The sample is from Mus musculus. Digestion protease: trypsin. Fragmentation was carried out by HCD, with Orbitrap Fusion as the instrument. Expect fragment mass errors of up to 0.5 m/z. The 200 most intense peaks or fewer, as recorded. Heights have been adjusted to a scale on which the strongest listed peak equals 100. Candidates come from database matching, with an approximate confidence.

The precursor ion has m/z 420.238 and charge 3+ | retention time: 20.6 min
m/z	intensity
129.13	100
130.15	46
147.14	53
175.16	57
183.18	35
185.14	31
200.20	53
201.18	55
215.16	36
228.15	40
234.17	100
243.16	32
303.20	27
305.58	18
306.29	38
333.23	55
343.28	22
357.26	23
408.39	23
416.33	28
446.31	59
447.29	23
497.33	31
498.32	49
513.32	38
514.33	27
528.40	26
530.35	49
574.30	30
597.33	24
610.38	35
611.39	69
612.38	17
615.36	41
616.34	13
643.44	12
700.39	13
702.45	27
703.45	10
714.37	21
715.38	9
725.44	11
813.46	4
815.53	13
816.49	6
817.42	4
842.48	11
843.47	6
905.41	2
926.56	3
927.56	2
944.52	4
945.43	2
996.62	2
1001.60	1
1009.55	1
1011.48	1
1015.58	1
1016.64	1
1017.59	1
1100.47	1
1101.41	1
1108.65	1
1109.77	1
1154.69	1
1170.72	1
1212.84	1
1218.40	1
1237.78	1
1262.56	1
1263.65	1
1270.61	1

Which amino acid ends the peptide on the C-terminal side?
Lysine [K].

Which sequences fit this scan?
NKNLDEVLVSK
Estimated probability: 99%
Could also be: none

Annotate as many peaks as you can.
y1-H2O: 129.13
y1: 147.14
a2: 215.16
y2: 234.17
b2: 243.16
y3: 333.23
b3: 357.26
y4: 446.31
y4 M+1: 447.29
b9++: 513.32
y5-NH3: 528.40
b6: 714.37
b6 M+1: 715.38
b7: 813.46
b8: 926.56
b8 M+1: 927.56
y9: 1016.64

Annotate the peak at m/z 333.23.
m/z 333.23 is assigned as y3, that is, the last 3 residues (VSK), charge 1+.